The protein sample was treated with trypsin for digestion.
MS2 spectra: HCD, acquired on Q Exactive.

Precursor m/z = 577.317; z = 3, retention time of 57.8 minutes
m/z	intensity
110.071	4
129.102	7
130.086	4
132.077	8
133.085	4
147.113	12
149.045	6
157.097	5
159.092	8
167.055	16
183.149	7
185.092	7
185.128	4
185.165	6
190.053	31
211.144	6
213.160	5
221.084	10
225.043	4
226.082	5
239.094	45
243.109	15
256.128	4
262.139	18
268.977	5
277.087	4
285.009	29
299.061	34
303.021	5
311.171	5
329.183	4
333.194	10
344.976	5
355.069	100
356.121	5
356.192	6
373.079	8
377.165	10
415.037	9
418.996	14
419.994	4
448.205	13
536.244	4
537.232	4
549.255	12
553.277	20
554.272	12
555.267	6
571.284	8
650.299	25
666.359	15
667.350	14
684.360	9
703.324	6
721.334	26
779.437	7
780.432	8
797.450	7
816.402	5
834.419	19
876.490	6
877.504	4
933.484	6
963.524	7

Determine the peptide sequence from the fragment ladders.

The precursor sits at m/z 577.317 with charge 3+, so the neutral mass is 1728.929 Da.

y series, read from the C-terminus, beginning at water plus a proton (19.018):
y1 147.113: +128.095 = K
y2 262.139: +115.026 = D
y3 377.165: +115.026 = D
y4 448.205: +71.040 = A
y5 549.255: +101.050 = T
y6 650.299: +101.044 = T
y7 721.334: +71.035 = A
y8 834.419: +113.085 = L/I
y9 933.484: +99.065 = V
How far from the last y ion to MH+? 796.45 = a gap that this step does not resolve

For the b series, read from the N-terminus and start from a proton (1.007):
b2 243.109: +242.102 = a gap consistent with N + Q
b3 356.192: +113.083 = L/I
b? 571.284: +215.092 = a gap consistent with N + T, or Q + S
b? 684.360: +113.076 = L/I
b? 797.450: +113.090 = L/I

So far the sequence reads [gap 242.102]L[gap 215.092]LLVLATTADDK, with masses in place of the unread parts. L = Leu or Ile.

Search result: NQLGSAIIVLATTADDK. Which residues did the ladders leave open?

Gap 242.102 -> NQ (242.102)
Gap 215.092 -> GSA (215.091)
Calculated mass 1728.926 Da; observed 1728.929 Da.

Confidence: firm
Annotation:
- 129.10: y1-H2O
- 130.09: y1-NH3
- 147.11: y1
- 226.08: b2-NH3
- 243.11: b2
- 262.14: y2
- 329.18: internal-LGSA
- 356.19: b3
- 377.17: y3
- 448.21: y4
- 549.26: y5
- 553.28: b6-H2O
- 571.28: b6
- 650.30: y6
- 666.36: b7-H2O
- 667.35: b7-NH3
- 684.36: b7
- 703.32: y7-H2O
- 721.33: y7
- 779.44: b8-H2O
- 780.43: b8-NH3
- 797.45: b8
- 816.40: y8-H2O
- 834.42: y8
- 933.48: y9